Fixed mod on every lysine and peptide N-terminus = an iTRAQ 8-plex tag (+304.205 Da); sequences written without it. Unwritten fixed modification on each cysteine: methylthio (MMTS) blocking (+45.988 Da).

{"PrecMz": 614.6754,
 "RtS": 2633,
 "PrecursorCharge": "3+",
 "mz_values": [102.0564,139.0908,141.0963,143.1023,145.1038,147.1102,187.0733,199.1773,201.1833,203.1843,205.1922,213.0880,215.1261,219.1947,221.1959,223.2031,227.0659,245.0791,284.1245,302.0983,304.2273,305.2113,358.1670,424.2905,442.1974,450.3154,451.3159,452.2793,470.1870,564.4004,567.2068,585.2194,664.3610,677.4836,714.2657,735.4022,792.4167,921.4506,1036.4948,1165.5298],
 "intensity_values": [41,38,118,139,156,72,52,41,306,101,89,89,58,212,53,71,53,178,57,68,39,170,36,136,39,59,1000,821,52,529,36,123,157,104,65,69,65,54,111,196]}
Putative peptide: FPDAGEDELLK
Estimated confidence: 99%
Chemical formula: C69[13C]14H132N18[15N]2O26 | Precursor mass error: +0.6 ppm | From protein: Ras GTPase-activating-like protein IQGAP1 (IQGAP1, P46940) | Position in protein: 1175-1185 | Taxon: Homo sapiens | Order taken from the database: P2-D3
Assigned peaks: 213.0880 (internal PD); 284.1245 (internal PDA); 302.0983 (internal GED); 305.2113 (whole tag); 424.2905 (a1); 451.3159 (y1); 452.2793 (b1); 470.1870 (internal PDAGE); 564.4004 (y2); 664.3610 (b3); 677.4836 (y3); 735.4022 (b4); 792.4167 (b5); 921.4506 (b6); 1036.4948 (b7); 1165.5298 (b8)

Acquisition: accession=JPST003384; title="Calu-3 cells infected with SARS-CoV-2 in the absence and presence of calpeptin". The sample material stems from Homo sapiens. Sample details: strain: Calu-3; material: cells. Proteins were proteolysed with trypsin. The peptides were measured on TripleTOF 5600.